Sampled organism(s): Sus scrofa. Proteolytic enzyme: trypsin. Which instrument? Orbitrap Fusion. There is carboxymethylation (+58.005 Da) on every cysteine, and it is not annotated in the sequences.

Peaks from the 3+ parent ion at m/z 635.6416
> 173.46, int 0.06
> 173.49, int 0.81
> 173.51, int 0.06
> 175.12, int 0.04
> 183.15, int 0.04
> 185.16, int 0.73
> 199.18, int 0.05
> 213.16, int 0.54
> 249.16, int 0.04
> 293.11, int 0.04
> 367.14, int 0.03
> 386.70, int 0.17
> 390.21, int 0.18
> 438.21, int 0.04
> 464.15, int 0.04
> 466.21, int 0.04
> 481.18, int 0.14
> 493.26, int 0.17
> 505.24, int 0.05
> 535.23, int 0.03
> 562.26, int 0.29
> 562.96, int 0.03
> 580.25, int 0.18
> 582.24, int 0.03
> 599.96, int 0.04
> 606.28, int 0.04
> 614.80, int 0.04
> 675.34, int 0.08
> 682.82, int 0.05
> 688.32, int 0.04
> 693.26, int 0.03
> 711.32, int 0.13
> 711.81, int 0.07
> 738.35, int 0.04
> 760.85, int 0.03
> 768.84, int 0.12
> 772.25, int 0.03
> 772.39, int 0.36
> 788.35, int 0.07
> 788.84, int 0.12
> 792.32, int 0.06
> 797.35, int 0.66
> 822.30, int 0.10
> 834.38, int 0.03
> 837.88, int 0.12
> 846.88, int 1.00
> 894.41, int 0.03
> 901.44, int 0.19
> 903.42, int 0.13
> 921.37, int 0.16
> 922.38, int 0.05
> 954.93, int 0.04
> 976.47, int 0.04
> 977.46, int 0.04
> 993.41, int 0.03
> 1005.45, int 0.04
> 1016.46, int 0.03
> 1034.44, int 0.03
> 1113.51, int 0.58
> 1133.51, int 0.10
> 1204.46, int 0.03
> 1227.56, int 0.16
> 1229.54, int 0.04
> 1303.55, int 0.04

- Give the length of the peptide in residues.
  It contains 19 residues.

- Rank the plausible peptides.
  VLVGN(+0.98)GHNPDEPLGDGASR, good, 95%

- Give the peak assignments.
  175.12 is y1 | 390.21 is y4 | 505.24 is y5 | 562.26 is y6 | 675.34 is y7 | 772.39 is y8 | 386.70 is y8++ | 901.44 is y9 | 1016.46 is y10 | 1113.51 is y11 | 1227.56 is y12 | 682.82 is y13++ | 711.32 is y14++ | 768.84 is y15++ | 797.35 is y16++ | 846.88 is y17++ | 903.42 is y18++ | 213.16 is b2 | 1133.51 is b11 | 788.35 is y16-H2O++ | 788.84 is y16-NH3++ | 837.88 is y17-H2O++ | 185.16 is a2 | 367.14 is GN(+0.98)GH internal

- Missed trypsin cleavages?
  Zero.

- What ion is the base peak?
  m/z 846.88 corresponds to y17++, i.e. the last 17 residues (VGNGHNPDEPLGDGASR), charge 2+.

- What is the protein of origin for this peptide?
  L-type lectin-like domain-containing protein (A0A8D1KU14), residues 175 to 193; it is shared, with other genes numbering 10.

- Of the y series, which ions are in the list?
  y1, y4, y5, y6, y7, y8, y9, y10, y11, y12, y13, y14, y15, y16, y17 and y18.